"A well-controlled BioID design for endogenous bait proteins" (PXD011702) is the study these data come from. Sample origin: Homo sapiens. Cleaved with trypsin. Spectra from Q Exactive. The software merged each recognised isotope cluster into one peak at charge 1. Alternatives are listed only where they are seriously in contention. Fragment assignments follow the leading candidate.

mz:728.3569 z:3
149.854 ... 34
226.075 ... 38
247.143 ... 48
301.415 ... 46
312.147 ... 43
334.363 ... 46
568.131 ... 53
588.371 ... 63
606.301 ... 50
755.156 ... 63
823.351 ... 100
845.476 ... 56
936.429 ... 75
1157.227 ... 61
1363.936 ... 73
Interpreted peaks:
823.351,y7+
936.429,y8+ +L
247.143,b2+ +VF
Putative peptide: VFTPEEAVNFILSCLEDEK 0.60; alternatively another sequence or form 0.40
Observed mass: 2182.049 Da